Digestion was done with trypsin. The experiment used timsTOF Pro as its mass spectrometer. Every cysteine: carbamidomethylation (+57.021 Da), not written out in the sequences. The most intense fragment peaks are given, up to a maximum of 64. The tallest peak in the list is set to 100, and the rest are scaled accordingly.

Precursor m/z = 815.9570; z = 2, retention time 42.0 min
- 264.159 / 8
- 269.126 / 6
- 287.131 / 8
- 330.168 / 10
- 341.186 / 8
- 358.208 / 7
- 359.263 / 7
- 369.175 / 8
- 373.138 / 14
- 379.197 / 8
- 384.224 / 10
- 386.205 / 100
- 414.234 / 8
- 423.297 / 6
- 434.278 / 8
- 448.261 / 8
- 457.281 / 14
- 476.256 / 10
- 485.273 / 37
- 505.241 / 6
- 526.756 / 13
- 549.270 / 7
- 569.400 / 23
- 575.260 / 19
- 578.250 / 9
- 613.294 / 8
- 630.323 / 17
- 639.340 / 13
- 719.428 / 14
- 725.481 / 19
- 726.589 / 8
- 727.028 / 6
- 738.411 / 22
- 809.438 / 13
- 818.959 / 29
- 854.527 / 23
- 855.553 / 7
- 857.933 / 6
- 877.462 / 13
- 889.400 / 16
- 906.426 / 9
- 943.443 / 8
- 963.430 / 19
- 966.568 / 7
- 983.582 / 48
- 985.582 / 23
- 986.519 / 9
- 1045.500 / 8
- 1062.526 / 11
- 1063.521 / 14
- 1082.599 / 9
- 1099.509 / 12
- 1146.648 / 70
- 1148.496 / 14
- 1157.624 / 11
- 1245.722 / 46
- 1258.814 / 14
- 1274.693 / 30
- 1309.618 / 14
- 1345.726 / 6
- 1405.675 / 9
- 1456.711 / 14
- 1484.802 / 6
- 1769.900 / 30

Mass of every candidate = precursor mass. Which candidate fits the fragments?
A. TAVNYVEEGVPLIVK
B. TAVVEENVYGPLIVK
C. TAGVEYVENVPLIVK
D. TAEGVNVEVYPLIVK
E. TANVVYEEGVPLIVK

(E)
Number of matched b and y ions: 12 for A, 4 for B, 5 for C, 4 for D and 14 for E.

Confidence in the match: 99%
Annotated peaks: 269.126 (b3-H2O), 287.131 (b3), 358.208 (a4), 359.263 (y3), 369.175 (b4-NH3), 384.224 (internal ANVV), 386.205 (b4), 423.297 (internal VPLI), 457.281 (a5), 485.273 (b5), 569.400 (y5), 630.323 (b6-H2O), 725.481 (y7), 854.527 (y8), 889.400 (b8-NH3), 906.426 (b8), 963.430 (b9), 966.568 (y9-NH3), 983.582 (y9), 1045.500 (b10-NH3), 1062.526 (b10), 1146.648 (y10), 1245.722 (y11), 1484.802 (b14)